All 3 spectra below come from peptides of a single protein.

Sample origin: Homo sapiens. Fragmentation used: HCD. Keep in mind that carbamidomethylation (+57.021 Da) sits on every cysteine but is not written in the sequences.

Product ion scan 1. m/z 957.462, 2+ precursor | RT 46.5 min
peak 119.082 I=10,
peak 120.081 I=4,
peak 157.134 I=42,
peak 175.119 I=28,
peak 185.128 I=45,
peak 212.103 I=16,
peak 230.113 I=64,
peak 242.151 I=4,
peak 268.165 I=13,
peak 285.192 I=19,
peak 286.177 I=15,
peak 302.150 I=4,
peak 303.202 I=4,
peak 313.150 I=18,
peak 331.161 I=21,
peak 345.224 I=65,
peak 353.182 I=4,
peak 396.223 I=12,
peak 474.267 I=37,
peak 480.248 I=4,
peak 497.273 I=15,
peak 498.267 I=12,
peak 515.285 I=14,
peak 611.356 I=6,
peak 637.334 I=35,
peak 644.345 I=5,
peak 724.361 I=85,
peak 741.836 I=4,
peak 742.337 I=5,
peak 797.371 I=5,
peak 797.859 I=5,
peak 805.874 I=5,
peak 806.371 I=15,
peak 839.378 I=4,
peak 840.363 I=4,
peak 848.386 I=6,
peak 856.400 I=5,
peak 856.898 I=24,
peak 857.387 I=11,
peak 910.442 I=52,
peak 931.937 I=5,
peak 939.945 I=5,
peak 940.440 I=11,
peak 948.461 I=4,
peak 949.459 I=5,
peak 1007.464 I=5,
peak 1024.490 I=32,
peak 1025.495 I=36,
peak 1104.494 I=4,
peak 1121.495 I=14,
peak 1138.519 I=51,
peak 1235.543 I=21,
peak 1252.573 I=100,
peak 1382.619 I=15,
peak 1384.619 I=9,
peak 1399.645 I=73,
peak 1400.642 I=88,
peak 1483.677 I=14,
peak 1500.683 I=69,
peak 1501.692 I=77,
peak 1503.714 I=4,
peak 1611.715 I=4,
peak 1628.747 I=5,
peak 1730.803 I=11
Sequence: ALTQTFNNNWSYEGLR
Conf.: 99%
Also possible: none in contention
Peak identities:
* 120.081 = imm. F
* 157.134 = a2
* 175.119 = y1
* 185.128 = b2
* 212.103 = internal TQ-H2O
* 230.113 = internal TQ
* 268.165 = b3-H2O
* 286.177 = b3
* 313.150 = internal TQT-H2O
* 331.161 = internal TQT
* 345.224 = y3
* 396.223 = b4-H2O
* 474.267 = y4
* 497.273 = b5-H2O
* 515.285 = b5
* 637.334 = y5
* 644.345 = b6-H2O
* 724.361 = y6
* 741.836 = y12-H2O++
* 742.337 = y12-NH3++
* 805.874 = y13-H2O++
* 806.371 = y13-NH3++
* 856.400 = y14-H2O++
* 910.442 = y7
* 948.461 = precursor-H2O++
* 1007.464 = y8-NH3
* 1024.490 = y8
* 1025.495 = y8 13C
* 1121.495 = y9-NH3
* 1138.519 = y9
* 1235.543 = y10-NH3
* 1252.573 = y10
* 1382.619 = y11-NH3
* 1399.645 = y11
* 1400.642 = y11 13C
* 1500.683 = y12
* 1501.692 = y12 13C
* 1611.715 = y13-NH3
* 1628.747 = y13

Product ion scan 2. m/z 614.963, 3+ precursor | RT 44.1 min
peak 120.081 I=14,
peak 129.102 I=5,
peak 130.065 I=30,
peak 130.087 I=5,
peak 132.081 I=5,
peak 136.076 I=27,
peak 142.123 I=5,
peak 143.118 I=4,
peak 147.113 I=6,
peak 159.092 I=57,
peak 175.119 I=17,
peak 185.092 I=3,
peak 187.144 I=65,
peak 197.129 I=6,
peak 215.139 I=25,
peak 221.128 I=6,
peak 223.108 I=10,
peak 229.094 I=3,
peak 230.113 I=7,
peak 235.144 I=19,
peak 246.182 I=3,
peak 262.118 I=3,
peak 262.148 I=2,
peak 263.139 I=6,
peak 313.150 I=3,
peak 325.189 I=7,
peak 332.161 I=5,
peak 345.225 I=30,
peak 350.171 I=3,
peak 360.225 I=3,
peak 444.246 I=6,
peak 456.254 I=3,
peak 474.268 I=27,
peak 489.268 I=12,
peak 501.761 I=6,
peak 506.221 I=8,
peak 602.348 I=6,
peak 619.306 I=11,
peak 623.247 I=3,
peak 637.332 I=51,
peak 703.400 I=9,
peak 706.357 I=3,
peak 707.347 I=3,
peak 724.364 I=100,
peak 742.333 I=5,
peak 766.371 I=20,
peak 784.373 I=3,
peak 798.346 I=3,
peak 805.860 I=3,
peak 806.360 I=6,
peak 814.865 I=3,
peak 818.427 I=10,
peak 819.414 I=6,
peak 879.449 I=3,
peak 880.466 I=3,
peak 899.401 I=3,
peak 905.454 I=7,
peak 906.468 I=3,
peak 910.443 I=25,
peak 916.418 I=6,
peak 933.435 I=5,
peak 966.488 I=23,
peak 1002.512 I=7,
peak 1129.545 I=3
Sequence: LTQTFNNNWSYEGLR
Conf.: 99%
Also possible: none in contention
Peak identities:
* 120.081 = imm. F
* 136.076 = imm. Y
* 159.092 = imm. W
* 175.119 = y1
* 187.144 = a2
* 197.129 = b2-H2O
* 215.139 = b2
* 229.094 = internal NN
* 230.113 = internal TQ
* 262.118 = internal FN
* 325.189 = b3-H2O
* 345.225 = y3
* 444.246 = b4
* 456.254 = y4-H2O
* 474.268 = y4
* 637.332 = y5
* 706.357 = y6-H2O
* 724.364 = y6
* 742.333 = y12-NH3++
* 806.360 = y13-NH3++
* 910.443 = y7
* 916.418 = b8-NH3

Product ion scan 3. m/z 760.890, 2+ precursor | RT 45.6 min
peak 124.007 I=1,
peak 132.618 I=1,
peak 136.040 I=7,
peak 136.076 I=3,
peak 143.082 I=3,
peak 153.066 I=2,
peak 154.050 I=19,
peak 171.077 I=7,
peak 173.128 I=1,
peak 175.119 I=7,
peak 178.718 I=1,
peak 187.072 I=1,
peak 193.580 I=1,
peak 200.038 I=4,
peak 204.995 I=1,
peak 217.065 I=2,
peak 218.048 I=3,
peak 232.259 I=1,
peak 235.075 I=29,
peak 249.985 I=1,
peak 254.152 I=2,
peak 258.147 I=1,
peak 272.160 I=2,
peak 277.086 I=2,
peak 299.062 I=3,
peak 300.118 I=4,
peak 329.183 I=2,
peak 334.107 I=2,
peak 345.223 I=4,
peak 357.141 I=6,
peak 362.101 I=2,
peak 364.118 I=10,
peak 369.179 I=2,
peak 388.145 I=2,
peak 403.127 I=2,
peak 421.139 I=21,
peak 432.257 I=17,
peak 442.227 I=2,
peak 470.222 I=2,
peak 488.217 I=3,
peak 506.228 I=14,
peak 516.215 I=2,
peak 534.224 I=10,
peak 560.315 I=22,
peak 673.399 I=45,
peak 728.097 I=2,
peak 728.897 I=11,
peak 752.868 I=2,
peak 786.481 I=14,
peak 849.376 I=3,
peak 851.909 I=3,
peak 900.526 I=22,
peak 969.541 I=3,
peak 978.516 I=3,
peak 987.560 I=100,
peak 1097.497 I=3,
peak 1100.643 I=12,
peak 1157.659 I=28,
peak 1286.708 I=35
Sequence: SM[+15.9949]EGISNILQSGIR
Conf.: 99%
Also possible: none in contention
Peak identities:
* 171.077 = b2-CH4SO
* 175.119 = y1
* 187.072 = internal EG
* 217.065 = b2-H2O
* 235.075 = b2
* 258.147 = internal GIS
* 277.086 = internal M[+15.9949]E
* 300.118 = b3-CH4SO
* 329.183 = internal LQS
* 334.107 = internal M[+15.9949]EG
* 345.223 = y3
* 357.141 = b4-CH4SO
* 364.118 = b3
* 403.127 = b4-H2O
* 421.139 = b4
* 432.257 = y4
* 470.222 = b5-CH4SO
* 506.228 = a5
* 516.215 = b5-H2O
* 534.224 = b5
* 560.315 = y5
* 673.399 = y6
* 786.481 = y7
* 900.526 = y8
* 969.541 = y9-H2O
* 987.560 = y9
* 1100.643 = y10
* 1157.659 = y11
* 1286.708 = y12

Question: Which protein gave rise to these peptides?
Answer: Fasciculation and elongation protein zeta-1 (FEZ1, Q99689).

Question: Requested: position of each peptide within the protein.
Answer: ALTQTFNNNWSYEGLR (210-225), LTQTFNNNWSYEGLR (211-225), SMEGISNILQSGIR (316-329).

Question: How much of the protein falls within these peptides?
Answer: Coverage = 30/392 residues = 8%.